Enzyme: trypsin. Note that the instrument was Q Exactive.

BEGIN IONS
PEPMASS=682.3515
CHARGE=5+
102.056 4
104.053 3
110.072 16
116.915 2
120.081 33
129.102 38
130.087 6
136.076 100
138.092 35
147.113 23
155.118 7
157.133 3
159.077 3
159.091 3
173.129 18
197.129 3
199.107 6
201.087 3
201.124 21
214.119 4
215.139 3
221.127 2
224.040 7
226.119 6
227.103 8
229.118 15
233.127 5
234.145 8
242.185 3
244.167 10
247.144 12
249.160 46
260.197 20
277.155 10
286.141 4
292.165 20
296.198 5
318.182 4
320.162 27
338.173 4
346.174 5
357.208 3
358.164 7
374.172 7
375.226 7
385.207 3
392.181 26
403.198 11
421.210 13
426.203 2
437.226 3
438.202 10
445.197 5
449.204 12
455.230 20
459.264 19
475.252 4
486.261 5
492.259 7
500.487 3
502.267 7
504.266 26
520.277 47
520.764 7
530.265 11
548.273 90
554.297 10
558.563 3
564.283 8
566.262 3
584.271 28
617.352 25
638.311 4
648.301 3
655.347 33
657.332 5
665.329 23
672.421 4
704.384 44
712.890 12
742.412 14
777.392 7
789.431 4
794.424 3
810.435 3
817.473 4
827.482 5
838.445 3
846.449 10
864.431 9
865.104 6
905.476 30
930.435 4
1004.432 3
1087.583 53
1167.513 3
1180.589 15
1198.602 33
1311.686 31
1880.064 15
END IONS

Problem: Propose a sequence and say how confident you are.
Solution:
1) DRFVLSAGHGSALLYSM[Oxidation]LHLSGFDLSIEDLK, probability 99%

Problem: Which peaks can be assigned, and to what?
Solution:
136.076: imm Y
704.384: y6
129.102: y1-H2O
120.081: imm F
1198.602: b12
1311.686: b13
504.266: y4
617.352: y5
147.113: y1
260.197: y2
110.072: imm H
1180.589: b12-H2O
712.890: b14^2
846.449: b8
864.431: b24^3
564.283: b11^2
375.226: y3
358.164: int IED
520.764: b10^2
492.259: b9^2
130.087: y1-NH3
486.261: y4-H2O
445.197: int SIED
817.473: y7
789.431: b7
102.056: imm E
242.185: y2-H2O
357.208: y3-H2O
794.424: b15^2
104.053: imm M

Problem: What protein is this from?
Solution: Transketolase (tkt, P45694), residues 59 to 89.

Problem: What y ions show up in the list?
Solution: y1, y2, y3, y4, y5, y6 and y7.

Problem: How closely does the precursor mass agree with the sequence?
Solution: A theoretical m/z of 682.3519 puts the error at -0.6 ppm.